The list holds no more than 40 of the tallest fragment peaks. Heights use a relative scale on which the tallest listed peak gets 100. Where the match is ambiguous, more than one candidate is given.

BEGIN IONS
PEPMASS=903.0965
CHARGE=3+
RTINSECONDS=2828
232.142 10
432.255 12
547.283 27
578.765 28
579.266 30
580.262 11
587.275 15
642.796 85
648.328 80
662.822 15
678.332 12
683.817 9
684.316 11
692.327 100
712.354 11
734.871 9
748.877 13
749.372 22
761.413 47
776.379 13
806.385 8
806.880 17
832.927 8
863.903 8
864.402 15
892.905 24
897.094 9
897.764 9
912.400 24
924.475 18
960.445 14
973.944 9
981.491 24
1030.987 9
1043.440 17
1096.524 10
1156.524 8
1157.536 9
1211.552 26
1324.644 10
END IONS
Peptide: AHPDVFNMMLQVLDDGYLTDSLGR - very strong, 99%
Modified residues: none
Elemental formula: C118H183N31O38S2
Calculated monoisotopic mass: 2706.2782 Da
Precursor error: -3.9 ppm
Intensity explained: 86%
Cleavages seen: 14 of 23
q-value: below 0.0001
Fragment ions:
692.327: b12++
642.796: b11++
648.328: y6
761.413: y7
579.266: b10++ isotope
578.765: b10++
547.283: y5
1211.552: y11
981.491: y9
912.400: b8
749.372: b13++ isotope
924.475: y8
1043.440: b9
864.402: b15++ isotope
662.822: y12++
748.877: b13++
776.379: y14++
432.255: y4
684.316: b12-NH3++ isotope
712.354: y13++
1096.524: y10
232.142: y2
1324.644: y12
897.094: precursor-H2O+++
973.944: b17++
683.817: b12-NH3++
1157.536: b10 isotope
832.927: y15++
863.903: b15++
1156.524: b10
806.385: b14++

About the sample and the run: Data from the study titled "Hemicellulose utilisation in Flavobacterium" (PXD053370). Derived from Flavobacterium sp. F52. The sample: strain: DSM2064 (UW101); material: whole cells; medium: minimal A medium with glucose. Protease used: trypsin. Which instrument? Orbitrap Fusion.